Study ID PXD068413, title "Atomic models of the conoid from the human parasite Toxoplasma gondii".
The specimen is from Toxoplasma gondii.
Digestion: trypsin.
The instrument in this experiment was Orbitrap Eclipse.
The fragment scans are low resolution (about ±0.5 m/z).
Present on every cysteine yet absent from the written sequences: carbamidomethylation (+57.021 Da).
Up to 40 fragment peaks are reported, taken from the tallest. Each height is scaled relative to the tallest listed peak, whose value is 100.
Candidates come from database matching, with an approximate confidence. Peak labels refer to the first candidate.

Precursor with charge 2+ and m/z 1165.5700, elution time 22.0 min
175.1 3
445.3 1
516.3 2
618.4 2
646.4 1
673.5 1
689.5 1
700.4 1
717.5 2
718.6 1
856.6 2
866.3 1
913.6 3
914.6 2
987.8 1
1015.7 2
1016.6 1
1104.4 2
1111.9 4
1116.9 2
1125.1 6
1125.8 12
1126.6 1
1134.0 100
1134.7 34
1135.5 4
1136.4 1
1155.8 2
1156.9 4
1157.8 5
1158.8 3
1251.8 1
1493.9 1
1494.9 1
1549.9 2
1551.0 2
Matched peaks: 175.1 is y1; 1104.4 is y9; 717.5 is b7; 445.3 is b4-NH3; 700.4 is b7-NH3; 1156.9 is p-H2O 2+; 718.6 is b7 M+1
First choice: RYAAALAPSNPNTM(+15.99)HTVQSER - 0.90
Modifications: oxidation on M14
Calculated monoisotopic mass: 2329.1233 Da
Matched intensity: 7%
Cleavages seen: 3 of 20
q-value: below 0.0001
Protein match: Sjogren's syndrome/scleroderma autoantigen 1 (Autoantigen p27) protein (TGME49_212260, S8GEK6)
Residues: 311-331
Protein's organism: Toxoplasma gondii